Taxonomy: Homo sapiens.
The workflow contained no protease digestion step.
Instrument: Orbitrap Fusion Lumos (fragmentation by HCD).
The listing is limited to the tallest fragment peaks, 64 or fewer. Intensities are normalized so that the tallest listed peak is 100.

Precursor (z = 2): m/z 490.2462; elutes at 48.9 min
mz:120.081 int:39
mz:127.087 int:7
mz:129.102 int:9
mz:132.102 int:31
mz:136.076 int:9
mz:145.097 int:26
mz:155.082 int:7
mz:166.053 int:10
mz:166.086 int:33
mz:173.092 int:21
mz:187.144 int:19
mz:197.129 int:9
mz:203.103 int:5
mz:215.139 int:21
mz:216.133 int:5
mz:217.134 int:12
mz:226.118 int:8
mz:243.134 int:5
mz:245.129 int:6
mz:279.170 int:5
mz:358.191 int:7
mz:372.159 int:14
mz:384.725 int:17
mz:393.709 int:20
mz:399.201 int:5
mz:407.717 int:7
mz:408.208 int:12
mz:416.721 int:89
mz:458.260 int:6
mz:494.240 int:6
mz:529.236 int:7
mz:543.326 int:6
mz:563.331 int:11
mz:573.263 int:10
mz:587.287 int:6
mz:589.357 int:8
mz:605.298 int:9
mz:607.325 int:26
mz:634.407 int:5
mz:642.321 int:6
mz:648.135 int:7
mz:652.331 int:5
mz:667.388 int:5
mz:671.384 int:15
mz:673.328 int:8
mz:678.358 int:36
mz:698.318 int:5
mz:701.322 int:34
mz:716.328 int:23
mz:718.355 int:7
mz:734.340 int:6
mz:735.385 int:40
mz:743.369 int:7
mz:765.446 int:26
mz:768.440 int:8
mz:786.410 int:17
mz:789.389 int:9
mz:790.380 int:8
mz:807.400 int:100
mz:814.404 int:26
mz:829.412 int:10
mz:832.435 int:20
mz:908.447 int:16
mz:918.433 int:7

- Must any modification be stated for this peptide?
  Nope.

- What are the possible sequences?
  ATEDRQLF
Estimated confidence: confident, 99%
Next best: none found

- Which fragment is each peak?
  - F immonium, 120.081
- a(2), 145.097
- b(2)-H2O, 155.082
- y(1), 166.086
- b(2), 173.092
- y(2), 279.170
- internal-EDRQ, 529.236
- y(4), 563.331
- b(5), 573.263
- a(6), 673.328
- y(5), 678.358
- b(6), 701.322
- a(7), 786.410
- y(6)-H2O, 789.389
- y(6)-NH3, 790.380
- y(6), 807.400
- b(7), 814.404
- y(7), 908.447

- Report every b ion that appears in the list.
  b2, b5, b6 and b7.